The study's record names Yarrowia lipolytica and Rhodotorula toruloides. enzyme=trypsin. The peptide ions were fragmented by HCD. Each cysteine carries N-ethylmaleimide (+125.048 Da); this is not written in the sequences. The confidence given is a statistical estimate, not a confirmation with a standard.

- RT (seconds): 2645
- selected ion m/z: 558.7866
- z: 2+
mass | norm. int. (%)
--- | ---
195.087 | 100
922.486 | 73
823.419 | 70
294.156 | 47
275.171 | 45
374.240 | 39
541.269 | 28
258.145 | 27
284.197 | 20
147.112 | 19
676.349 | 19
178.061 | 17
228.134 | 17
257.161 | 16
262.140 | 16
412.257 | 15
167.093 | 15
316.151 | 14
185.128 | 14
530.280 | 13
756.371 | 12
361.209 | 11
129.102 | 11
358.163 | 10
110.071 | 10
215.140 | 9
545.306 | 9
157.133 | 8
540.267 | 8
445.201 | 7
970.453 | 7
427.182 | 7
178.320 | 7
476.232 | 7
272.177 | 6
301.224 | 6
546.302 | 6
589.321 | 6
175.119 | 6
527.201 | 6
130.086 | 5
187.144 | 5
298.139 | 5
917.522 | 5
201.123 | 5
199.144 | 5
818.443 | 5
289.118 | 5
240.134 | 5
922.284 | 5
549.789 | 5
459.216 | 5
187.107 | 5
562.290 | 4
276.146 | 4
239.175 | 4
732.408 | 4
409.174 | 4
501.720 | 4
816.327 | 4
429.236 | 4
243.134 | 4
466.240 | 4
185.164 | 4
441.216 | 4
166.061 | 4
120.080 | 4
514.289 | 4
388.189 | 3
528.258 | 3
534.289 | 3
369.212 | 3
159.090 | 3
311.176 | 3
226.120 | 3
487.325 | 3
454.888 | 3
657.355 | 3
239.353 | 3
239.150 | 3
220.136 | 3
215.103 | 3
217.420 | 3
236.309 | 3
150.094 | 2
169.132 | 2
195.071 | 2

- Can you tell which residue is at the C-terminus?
  Lysine (K)

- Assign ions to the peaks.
  110.071 = H immonium; 120.080 = F immonium; 129.102 = y1-H2O; 130.086 = y1-NH3; 147.112 = y1; 167.093 = a2; 187.107 = int(DV-CO); 195.087 = b2; 201.123 = int(SI); 215.103 = int(DV); 262.140 = y2; 276.146 = b3-H2O; 294.156 = b3; 298.139 = int(SID-H2O); 316.151 = int(SID); 361.209 = y3; 441.216 = b4; 459.216 = y4-NH3; 476.232 = y4; 528.258 = b5; 530.280 = y9^2; 549.789 = p-H2O^2; 589.321 = y5; 676.349 = y6; 756.371 = b7; 823.419 = y7; 922.486 = y8; 970.453 = b9

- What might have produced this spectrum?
  GHVFSIDVDK (prob. 99%)

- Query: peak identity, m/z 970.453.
  That's b9 at m/z 970.453, in other words the first 9 residues (GHVFSIDVD), charge 1+.